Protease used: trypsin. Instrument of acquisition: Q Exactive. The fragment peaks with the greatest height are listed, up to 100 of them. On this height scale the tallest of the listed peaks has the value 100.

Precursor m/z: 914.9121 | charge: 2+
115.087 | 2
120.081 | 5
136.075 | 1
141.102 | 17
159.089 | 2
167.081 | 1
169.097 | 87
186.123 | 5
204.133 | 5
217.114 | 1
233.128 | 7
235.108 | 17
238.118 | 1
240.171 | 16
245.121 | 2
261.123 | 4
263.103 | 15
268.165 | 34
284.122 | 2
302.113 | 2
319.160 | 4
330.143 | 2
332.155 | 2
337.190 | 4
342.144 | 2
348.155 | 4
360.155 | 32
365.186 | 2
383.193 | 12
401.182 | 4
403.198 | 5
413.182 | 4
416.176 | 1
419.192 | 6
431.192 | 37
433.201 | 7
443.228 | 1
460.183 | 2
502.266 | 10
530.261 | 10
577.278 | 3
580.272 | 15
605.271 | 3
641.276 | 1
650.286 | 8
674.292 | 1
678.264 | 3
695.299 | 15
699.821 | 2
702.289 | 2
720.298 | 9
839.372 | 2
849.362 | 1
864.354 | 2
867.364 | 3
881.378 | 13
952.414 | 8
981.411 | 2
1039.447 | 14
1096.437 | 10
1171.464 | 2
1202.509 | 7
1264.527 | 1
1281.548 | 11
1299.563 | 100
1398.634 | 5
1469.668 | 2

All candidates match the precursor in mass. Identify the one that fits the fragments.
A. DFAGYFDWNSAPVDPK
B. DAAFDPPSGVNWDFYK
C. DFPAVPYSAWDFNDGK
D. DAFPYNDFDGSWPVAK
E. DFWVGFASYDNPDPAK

Pick C, DFPAVPYSAWDFNDGK. Matched fragment ions of the b and y series: 1 for A, 0 for B, 18 for C, 3 for D and 2 for E.

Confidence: almost certain
Interpreted peaks:
m/z 120.081: F immonium
m/z 136.075: Y immonium
m/z 141.102: PA-CO internal
m/z 169.097: PA internal
m/z 186.123: y2-H2O
m/z 204.133: y2
m/z 233.128: PY-CO internal
m/z 235.108: a2
m/z 261.123: PY internal
m/z 263.103: b2
m/z 268.165: PAV internal
m/z 302.113: WD internal
m/z 319.160: y3
m/z 330.143: PYS-H2O internal
m/z 342.144: b3-H2O
m/z 348.155: PYS internal
m/z 360.155: b3
m/z 403.198: a4
m/z 413.182: b4-H2O
m/z 416.176: y4-NH3
m/z 419.192: PYSA internal
m/z 431.192: b4
m/z 433.201: y4
m/z 460.183: SAWD internal
m/z 502.266: a5
m/z 530.261: b5
m/z 580.272: y5
m/z 605.271: PYSAW internal
m/z 641.276: y11-H2O 2+
m/z 650.286: y11 2+
m/z 695.299: y6
m/z 699.821: y12 2+
m/z 720.298: PYSAWD internal
m/z 864.354: y7-NH3
m/z 881.378: y7
m/z 952.414: y8
m/z 1039.447: y9
m/z 1202.509: y10
m/z 1281.548: y11-H2O
m/z 1299.563: y11
m/z 1398.634: y12
m/z 1469.668: y13